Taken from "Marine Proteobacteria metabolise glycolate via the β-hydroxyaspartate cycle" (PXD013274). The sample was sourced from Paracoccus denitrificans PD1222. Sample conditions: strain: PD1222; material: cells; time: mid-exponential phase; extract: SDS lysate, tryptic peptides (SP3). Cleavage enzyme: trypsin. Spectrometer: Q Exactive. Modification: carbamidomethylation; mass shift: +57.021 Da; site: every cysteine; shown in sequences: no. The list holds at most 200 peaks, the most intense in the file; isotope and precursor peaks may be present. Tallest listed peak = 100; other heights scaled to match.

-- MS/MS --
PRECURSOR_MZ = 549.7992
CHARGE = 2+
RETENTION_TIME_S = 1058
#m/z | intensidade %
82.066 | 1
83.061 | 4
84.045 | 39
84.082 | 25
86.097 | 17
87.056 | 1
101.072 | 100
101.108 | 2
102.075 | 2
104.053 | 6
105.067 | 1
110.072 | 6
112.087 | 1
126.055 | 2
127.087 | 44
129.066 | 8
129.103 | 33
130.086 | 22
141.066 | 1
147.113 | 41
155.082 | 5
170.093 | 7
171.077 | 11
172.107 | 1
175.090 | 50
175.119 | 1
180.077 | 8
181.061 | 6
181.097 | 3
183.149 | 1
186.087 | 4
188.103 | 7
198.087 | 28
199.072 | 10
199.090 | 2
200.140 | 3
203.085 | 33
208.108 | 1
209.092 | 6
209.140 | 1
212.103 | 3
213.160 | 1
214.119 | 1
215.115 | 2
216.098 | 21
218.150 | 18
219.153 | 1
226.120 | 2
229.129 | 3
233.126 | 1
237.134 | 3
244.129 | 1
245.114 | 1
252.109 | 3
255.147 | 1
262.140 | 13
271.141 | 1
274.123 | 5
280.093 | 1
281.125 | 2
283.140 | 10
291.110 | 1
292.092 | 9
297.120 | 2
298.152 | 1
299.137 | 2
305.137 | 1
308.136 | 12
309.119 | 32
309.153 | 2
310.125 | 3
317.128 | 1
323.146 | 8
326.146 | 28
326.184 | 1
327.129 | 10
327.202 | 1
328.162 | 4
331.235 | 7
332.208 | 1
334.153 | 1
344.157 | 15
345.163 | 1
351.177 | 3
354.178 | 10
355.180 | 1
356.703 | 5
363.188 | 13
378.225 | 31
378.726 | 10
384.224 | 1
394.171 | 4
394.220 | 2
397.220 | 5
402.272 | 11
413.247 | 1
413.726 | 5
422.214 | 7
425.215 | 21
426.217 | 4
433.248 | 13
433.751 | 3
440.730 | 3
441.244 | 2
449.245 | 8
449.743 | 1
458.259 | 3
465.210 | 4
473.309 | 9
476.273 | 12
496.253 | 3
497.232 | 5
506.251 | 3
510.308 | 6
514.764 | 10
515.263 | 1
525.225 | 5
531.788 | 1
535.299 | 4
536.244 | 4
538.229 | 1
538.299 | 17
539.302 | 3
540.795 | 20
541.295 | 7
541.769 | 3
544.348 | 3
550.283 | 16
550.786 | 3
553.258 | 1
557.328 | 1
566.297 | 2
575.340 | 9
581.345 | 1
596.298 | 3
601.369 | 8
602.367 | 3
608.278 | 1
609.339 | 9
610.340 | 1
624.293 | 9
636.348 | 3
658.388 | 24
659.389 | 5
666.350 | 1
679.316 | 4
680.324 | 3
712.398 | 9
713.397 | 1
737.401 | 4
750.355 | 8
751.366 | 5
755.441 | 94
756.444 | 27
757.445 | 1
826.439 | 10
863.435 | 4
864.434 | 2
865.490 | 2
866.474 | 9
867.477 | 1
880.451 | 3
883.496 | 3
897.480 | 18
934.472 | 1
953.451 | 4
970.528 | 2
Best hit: QSQPGGAAALAK
Reliability: 0.99
PTMs: none
Theoretical neutral mass: 1097.5829 Da
Precursor mass error: +0.8 ppm
Explained intensity: 60%
Bond coverage: 11 of 11
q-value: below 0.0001
Species: Paracoccus denitrificans
Stretches of unproven order: none
Assignments: imm Q-NH3 = 84.045 | imm K-NH3 = 84.082 | imm L/I = 86.097 | a1 = 101.072 | imm K = 101.108 | a1 isotope = 102.075 | int. PG-CO = 127.087 | int. GA = 129.066 | y1-H2O = 129.103 | y1-NH3 = 130.086 | y1 = 147.113 | int. PG = 155.082 | int. GGA = 186.087 | a2 = 188.103 | b2-H2O = 198.087 | b2-NH3 = 199.072 | b2-H2O isotope = 199.090 | y2-H2O = 200.140 | int. PGG = 212.103 | int. AAA = 214.119 | b2 = 216.098 | y2 = 218.150 | y2 isotope = 219.153 | int. QP = 226.120 | int. GAAA = 271.141 | int. QPG = 283.140 | b3-H2O = 326.146 | b3-NH3 = 327.129 | int. AAAL = 327.202 | y3 = 331.235 | b3 = 344.157 | b3 isotope = 345.163 | int. PGGAA = 354.178 | int. PGGAA isotope = 355.180 | y9++ = 378.225 | y9++ isotope = 378.726 | y4 = 402.272 | int. PGGAAA = 425.215 | int. PGGAAA isotope = 426.217 | y5 = 473.309 | b6-NH3 = 538.229 | precursor-H2O++ = 540.795 | precursor-H2O++ isotope = 541.295 | y6 = 544.348 | y7 = 601.369 | y7 isotope = 602.367 | b7-H2O = 608.278 | y8 = 658.388 | y8 isotope = 659.389 | b8-H2O = 679.316 | b8-H2O isotope = 680.324 | b9-H2O = 750.355 | y9 = 755.441 | y9 isotope = 756.444 | y9 2nd isotope = 757.445 | b10-H2O = 863.435 | b10-H2O isotope = 864.434 | y10-NH3 = 866.474 | y10-NH3 isotope = 867.477 | y10 = 883.496 | b11-H2O = 934.472 | y11 = 970.528
Likely also present: AMANHVLTDK, 2+, precursor 550.28. Ions: b2 = 203.085 | y2 = 262.140 | b3 = 274.123 | y3 = 363.188 | y4 = 476.273 | b5 = 525.225 | y5 = 575.340 | b6 = 624.293 | y6 = 712.398 | y7 = 826.439 | y8 = 897.480 | b9 = 953.451